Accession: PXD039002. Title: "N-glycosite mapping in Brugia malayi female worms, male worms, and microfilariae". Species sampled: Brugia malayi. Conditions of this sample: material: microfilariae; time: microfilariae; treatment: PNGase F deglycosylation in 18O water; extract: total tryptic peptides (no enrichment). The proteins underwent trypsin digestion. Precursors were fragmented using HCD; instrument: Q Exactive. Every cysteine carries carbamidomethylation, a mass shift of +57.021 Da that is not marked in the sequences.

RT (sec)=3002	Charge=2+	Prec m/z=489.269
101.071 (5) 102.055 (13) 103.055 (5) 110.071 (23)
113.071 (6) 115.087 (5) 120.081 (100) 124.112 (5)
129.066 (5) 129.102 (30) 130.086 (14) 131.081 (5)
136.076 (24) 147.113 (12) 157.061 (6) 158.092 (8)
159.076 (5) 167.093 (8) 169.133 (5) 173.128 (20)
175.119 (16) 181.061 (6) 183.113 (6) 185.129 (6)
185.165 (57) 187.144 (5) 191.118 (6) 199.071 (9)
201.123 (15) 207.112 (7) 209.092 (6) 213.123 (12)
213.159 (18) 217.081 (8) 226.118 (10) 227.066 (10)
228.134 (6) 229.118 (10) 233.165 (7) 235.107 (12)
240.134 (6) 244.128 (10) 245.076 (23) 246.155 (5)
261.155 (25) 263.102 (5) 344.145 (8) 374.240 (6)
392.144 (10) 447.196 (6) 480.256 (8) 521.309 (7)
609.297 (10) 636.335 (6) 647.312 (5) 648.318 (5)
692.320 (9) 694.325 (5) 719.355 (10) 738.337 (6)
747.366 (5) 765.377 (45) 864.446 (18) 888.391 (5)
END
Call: IVEDFINK [99%]
Mods: none | Elemental formula: C45H72N10O14 | Theoretical neutral mass: 976.5229 Da | Matched intensity: 61% | Cleavages seen: 7 of 7 | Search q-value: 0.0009 | Source protein: Bm7898 (Bm7898, A0A0H5SD62)
Ions assigned:
147.113 y1
261.155 y2
374.240 y3
521.309 y4
636.335 y5
765.377 y6
864.446 y7
213.159 b2
129.102 y1-H2O
130.086 y1-NH3
244.128 y2-NH3
747.366 y6-H2O
185.165 a2
201.123 internal VE-CO
217.081 internal ED-CO
227.066 internal ED-H2O
228.134 internal IN
229.118 internal VE
235.107 internal DF-CO
245.076 internal ED
263.102 internal DF
344.145 internal VED
392.144 internal EDF
102.055 imm(E)
120.081 imm(F)